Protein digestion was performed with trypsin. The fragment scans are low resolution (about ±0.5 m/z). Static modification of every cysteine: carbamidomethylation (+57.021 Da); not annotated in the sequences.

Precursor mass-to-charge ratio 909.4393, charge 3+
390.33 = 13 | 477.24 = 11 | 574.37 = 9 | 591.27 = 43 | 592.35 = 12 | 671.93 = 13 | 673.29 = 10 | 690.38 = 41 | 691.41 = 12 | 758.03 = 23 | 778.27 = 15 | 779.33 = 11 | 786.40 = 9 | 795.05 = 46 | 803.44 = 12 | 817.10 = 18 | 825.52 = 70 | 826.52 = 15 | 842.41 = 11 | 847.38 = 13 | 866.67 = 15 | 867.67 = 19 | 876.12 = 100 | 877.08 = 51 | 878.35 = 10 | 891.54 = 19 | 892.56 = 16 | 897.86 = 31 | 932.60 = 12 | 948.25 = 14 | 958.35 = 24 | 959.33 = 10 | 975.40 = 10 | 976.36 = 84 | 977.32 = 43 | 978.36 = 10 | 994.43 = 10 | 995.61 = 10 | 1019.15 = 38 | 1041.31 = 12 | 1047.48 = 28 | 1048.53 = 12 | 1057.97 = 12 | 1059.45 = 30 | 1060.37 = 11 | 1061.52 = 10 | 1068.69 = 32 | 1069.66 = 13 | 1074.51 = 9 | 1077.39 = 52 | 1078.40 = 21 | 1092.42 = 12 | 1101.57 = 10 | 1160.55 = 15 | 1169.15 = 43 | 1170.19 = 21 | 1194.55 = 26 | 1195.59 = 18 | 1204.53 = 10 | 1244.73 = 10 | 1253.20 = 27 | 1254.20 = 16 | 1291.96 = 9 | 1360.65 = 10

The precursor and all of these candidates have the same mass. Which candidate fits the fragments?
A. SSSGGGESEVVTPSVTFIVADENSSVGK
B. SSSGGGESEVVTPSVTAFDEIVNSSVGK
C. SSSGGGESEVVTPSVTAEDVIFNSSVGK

B, sequence SSSGGGESEVVTPSVTAFDEIVNSSVGK. Matched b and y ions stand at 12 for A, 17 for B and 13 for C.

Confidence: 0.99
Annotated peaks: 390.33 [y4+] | 477.24 [y5+] | 591.27 [y6+] | 592.35 [y6+ 13C] | 671.93 [b15-H2O++] | 673.29 [y7-NH3+] | 690.38 [y7+] | 691.41 [y7+ 13C] | 758.03 [b17-H2O++] | 778.27 [b9+] | 786.40 [y8-NH3+] | 803.44 [y8+] | 825.52 [y16++] | 876.12 [y17++] | 897.86 [b19++] | 932.60 [y9+] | 958.35 [b11-H2O+] | 959.33 [b11-H2O+ 13C] | 976.36 [b11+] | 977.32 [b11+ 13C] | 1019.15 [b21++] | 1047.48 [y10+] | 1048.53 [y10+ 13C] | 1059.45 [b12-H2O+ or b22-H2O++] | 1068.69 [b22++] | 1077.39 [b12+] | 1078.40 [b12+ 13C] | 1169.15 [b24++] | 1194.55 [y11+] | 1195.59 [y11+ 13C] | 1204.53 [y24++] | 1253.20 [b26-H2O++] | 1360.65 [b15+]